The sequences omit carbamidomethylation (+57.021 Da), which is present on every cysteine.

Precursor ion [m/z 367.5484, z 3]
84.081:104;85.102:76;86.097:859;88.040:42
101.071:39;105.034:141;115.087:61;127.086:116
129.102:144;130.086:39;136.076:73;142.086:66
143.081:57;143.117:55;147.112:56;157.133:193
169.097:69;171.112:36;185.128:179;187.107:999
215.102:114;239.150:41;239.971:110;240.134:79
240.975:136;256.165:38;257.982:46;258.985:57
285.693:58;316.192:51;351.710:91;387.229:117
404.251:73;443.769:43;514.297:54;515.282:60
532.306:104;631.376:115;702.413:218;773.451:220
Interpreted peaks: 84.08 = immonium K-NH3, 86.10 = immonium L/I, 88.04 = a1, 101.07 = immonium Q, 115.09 = int AA-CO, 129.10 = y1-H2O, 130.09 = y1-NH3, 143.08 = int AA, 143.12 = int AV-CO, 147.11 = y1, 157.13 = int IA-CO, 171.11 = int AV, 185.13 = int IA, 187.11 = a2, 215.10 = b2, 256.17 = int IAA, 316.19 = y5^2, 351.71 = y6^2, 387.23 = y7^2, 404.25 = y3, 443.77 = y8^2, 514.30 = y4-H2O, 515.28 = y4-NH3, 532.31 = y4, 631.38 = y5, 702.41 = y6, 773.45 = y7
Rank 1: DVIAAVQKEK, confident
Mods: none | Chemical formula: C48H85N13O16 | Calculated mass: 1099.6237 Da | Matched intensity: 80% | Cleavages seen: 7 of 9 | Stretches of unproven order: D1-V2, K8-E9

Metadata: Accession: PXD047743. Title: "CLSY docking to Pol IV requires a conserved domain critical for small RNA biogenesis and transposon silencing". The sample was taken from Arabidopsis thaliana. Immunoprecipitation and mass spectrometry of Pol IV complexes from Arabidopsis flowers. NRPD1-3xFLAG variants (wild type, CYC to AAA, YPMF to AAAA) were expressed in nrpd1-3 mutants to test association with CLSY proteins. Non-transgenic wild type controls were used for CLSY IPs. Flower tissue immunoprecipitation, methanol/ammonium acetate precipitation, reduction, alkylation, trypsin digestion; Easy-nanoLC-1000 coupled to Q-Exactive Plus, data-dependent acquisition, 160 min gradient. Sample details: material: flowers, immunoprecipitated. The enzyme used for digestion was trypsin.